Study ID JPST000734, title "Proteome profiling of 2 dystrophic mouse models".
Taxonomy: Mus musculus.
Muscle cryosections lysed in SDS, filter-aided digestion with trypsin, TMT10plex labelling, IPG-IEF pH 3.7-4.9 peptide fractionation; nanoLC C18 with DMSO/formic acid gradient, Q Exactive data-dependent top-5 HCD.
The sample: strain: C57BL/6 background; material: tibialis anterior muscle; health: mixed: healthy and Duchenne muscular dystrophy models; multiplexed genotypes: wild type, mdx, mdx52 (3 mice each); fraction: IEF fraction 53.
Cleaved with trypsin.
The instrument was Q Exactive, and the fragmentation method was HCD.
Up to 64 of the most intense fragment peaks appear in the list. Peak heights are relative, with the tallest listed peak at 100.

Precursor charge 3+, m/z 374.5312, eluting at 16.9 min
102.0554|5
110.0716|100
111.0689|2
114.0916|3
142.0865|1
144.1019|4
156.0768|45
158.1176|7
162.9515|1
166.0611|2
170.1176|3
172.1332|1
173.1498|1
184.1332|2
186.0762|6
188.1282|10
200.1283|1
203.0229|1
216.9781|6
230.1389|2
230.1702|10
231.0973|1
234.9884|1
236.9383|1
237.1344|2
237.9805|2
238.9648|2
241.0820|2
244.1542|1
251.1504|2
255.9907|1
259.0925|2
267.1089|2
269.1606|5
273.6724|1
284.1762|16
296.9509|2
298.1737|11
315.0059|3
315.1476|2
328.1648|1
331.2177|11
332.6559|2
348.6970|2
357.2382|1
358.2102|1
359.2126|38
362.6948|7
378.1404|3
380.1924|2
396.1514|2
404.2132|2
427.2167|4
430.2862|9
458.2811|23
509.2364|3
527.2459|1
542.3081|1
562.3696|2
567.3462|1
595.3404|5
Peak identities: y1 +H = 156.0768 | y2 +L = 269.1606 | y4 +EE = 527.2459 | y5^2 +H = 332.6559 | b1 +[+229.1629]-E = 359.2126 | b2 +V = 458.2811 | b3 +H = 595.3404 | b3^2 = 298.1737 | b4^2 +E = 362.6948 | b5^2 +E = 427.2167 | y2-18 = 251.1504 | y3-18 = 380.1924 | y4-18 = 509.2364 | a1 = 331.2177 | a2 = 430.2862 | a3 = 567.3462 | int EE-28 = 231.0973 | int VH = 237.1344 | int EE-18 = 241.0820 | int EE = 259.0925 | int HE = 267.1089 | int HEE-18 = 378.1404 | int HEE = 396.1514 | imm E = 102.0554 | imm H = 110.0716 | intact tag = 230.1702
Matches:
1. [+229.1629]-EVHEELH (confidence 0.98)
Modifications: a TMT 6/10/11-plex tag on the N-terminus; Chemical formula: C46[13C]4H77N12[15N]O16; Theoretical neutral mass: 1120.5716 Da; Intensity explained: 75%; Backbone bonds with an ion: 6 of 6; Source protein: Titin (Ttn, A2ASS6); Residues the ladder does not order: none